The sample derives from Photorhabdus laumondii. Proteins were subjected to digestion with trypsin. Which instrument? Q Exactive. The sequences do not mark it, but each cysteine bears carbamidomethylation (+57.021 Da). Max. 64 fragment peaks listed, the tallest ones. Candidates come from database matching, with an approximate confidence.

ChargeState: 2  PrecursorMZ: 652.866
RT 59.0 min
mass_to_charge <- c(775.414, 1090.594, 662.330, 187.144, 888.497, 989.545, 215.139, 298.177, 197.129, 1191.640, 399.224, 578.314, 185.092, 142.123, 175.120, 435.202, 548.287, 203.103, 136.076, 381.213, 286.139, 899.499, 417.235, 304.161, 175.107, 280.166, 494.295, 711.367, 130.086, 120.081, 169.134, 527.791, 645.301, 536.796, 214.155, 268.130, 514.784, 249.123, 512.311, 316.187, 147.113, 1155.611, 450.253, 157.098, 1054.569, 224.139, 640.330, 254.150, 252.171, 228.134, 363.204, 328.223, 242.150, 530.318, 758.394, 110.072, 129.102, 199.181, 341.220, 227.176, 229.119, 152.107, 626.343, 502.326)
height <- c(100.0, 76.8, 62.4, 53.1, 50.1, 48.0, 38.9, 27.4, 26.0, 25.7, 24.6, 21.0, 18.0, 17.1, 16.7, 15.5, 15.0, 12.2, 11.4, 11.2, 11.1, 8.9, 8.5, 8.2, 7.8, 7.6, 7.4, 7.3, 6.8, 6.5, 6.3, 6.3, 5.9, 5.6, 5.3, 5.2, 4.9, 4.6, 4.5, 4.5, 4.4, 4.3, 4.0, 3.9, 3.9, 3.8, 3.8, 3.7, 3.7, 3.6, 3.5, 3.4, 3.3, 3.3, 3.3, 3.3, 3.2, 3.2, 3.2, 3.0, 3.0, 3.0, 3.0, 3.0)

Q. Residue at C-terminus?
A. It is arginine (R).

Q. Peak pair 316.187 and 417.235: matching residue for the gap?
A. A gap of 101.048 fits threonine (T), residue mass 101.048.

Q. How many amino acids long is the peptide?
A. 11 residues long.

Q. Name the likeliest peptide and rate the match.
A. ITTTLLNLMER
Match confidence: high

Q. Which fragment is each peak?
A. y1 (175.120); y2 (304.161); y3 (435.202); y4 (548.287); y5 (662.330); y6 (775.414); y7 (888.497); y8 (989.545); y9 (1090.594); y10 (1191.640); b2 (215.139); b3 (316.187); b4 (417.235); b5 (530.318); y5-NH3 (645.301); y6-NH3 (758.394); y9-H2O²⁺ (536.796); b2-H2O (197.129); b3-H2O (298.177); b4-H2O (399.224); b5-H2O (512.311); a2 (187.144); a5 (502.326); int TT-CO (175.107); int TT-H2O (185.092); int LL-CO (199.181); int TT (203.103); int LL (227.176); int LN (228.134); int TLL (328.223); int LLN (341.220)

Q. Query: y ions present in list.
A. y1, y2, y3, y4, y5, y6, y7, y8, y9 and y10.

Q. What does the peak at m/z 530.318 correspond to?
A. m/z: 530.318 | Ion: b5 | Description: the first 5 residues (ITTTL), charge 1+

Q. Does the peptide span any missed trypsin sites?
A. No site was missed.